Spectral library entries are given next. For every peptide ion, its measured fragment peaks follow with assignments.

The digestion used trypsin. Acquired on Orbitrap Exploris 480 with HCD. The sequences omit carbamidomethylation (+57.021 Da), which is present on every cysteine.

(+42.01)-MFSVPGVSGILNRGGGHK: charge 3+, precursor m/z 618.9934
(101.071 0.024)  (102.055 0.036)  (104.053 0.038)(immonium M)  (110.071 0.035)(immonium H)  (120.081 0.370)(immonium F)  (129.066 0.027)
(129.102 0.070)(y1-18)  (133.043 0.025)  (136.075 0.033)  (141.102 0.067)  (146.063 0.051)(a1)  (147.113 0.031)(y1)
(155.081 0.050)(internal PG)  (157.061 0.059)  (174.058 0.054)(b1)  (207.112 0.027)(internal FS-28)  (213.123 0.023)  (215.139 0.023)
(217.097 0.100)(internal FS-18)  (235.107 0.036)(internal FS)  (243.133 0.026)  (254.149 0.024)(internal VPG)  (272.175 0.045)  (276.064 0.047)
(300.170 0.028)  (302.149 0.041)  (316.166 0.037)  (321.126 0.075)(b2)  (357.191 0.047)  (387.095 0.030)
(390.147 0.264)(b3-18)  (404.123 0.046)  (408.158 0.049)(b3)  (433.189 0.050)  (450.252 0.079)  (458.165 0.031)
(489.215 0.077)(b4-18)  (516.727 0.024)  (517.211 0.040)  (518.283 0.062)  (546.274 0.081)  (548.302 0.039)(y11^2)
(554.245 0.026)  (586.224 0.030)  (601.823 0.045)  (610.827 0.065)  (626.346 0.042)(y13^2)  (654.260 0.029)
(665.868 0.078)(y14-18^2)  (666.367 0.083)(y14-17^2)  (674.343 0.050)  (674.874 1.000)(y14^2)  (724.410 0.063)(y15^2)  (725.393 0.030)
(745.288 0.028)  (767.924 0.083)(y16^2)  (838.463 0.030)(y8)  (841.459 0.046)(y17^2)  (881.393 0.030)  (938.435 0.131)
(949.389 0.112)  (1008.573 0.031)(y10)  (1095.603 0.052)(y11)  (1131.503 0.030)
Estimated confidence: almost certain, 99%